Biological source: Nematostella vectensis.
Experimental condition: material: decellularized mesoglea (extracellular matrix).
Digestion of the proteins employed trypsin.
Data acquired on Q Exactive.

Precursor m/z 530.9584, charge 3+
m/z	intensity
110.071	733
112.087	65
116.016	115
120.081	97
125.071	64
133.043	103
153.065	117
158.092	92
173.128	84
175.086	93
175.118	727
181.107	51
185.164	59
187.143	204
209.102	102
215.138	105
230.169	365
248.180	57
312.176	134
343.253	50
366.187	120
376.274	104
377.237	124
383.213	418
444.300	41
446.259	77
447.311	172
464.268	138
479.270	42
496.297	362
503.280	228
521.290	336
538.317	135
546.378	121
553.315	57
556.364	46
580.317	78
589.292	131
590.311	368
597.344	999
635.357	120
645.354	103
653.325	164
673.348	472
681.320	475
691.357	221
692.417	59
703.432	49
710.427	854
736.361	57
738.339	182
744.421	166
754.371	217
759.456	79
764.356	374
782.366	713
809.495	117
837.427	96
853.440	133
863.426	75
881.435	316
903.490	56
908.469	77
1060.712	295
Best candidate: [TMT6plex]-FSGC[Carbamidomethyl]TVITIAHR
Est. probability: 90%
Other possibilities: [TMT6plex]-FSGC[Carbamidomethyl]TVLTIAHR [10%]
Molecular formula: C67[13C]4H116N19[15N]O19S
Mass error: -1.1 ppm
Intensity explained: 71%
Cleavages seen: 11 of 11
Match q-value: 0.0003
Stretches of unproven order: none
Identified fragments for the leading candidate: 110.071 is imm H; 112.087 is imm R-NH3; 120.081 is imm F; 133.043 is imm C(cam); 158.092 is y1-NH3; 175.118 is y1; 181.107 is int AH-CO; 187.143 is int IT-CO; 209.102 is int AH; 215.138 is int IT; 230.169 is tag ion; 312.176 is y2; 366.187 is y3-NH3; 377.237 is b1; 383.213 is y3; 446.259 is b2-H2O; 464.268 is b2; 479.270 is y4-NH3; 496.297 is y4; 503.280 is b3-H2O; 521.290 is b3; 580.317 is y5-NH3; 597.344 is y5; 653.325 is a4; 681.320 is b4; 692.417 is y6-H2O; 710.427 is y6; 754.371 is a5; 764.356 is b5-H2O; 782.366 is b5; 809.495 is y7; 853.440 is a6; 863.426 is b6-H2O; 881.435 is b6